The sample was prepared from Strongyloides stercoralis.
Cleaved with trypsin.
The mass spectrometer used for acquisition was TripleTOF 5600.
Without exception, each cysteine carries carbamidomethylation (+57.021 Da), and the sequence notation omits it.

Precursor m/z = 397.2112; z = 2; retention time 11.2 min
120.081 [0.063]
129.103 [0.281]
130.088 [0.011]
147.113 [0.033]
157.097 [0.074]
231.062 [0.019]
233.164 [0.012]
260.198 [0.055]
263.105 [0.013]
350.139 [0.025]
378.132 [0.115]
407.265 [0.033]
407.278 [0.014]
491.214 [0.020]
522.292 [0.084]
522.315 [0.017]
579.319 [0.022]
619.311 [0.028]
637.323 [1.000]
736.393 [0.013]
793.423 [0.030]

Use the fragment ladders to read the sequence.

Charge 2+ and m/z 397.2112 put the neutral mass of the precursor at 792.408 Da.

The y ladder begins at 19.018 (water plus a proton) and is read from the C-terminus:
y1 147.113: +128.095 = K
y2 260.198: +113.085 = L/I
y3 407.265: +147.067 = F
y4 522.292: +115.027 = D
y5 637.323: +115.031 = D
y6 736.393: +99.070 = V
Final y -> MH+: 57.02 = G

The peptide matched here is GVDDFIK; its mass is calculated as 792.402 Da. These steps cannot tell L from I.

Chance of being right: 99%
Annotation: y5 637.32, a2 129.10, internal DDF 378.13, y4 522.29, b2 157.10, immonium F 120.08, y2 260.20, y3 407.27, y1 147.11, y5-H2O 619.31, internal DDFI 491.21, internal DD 231.06, y6 736.39, internal DF 263.11, y1-NH3 130.09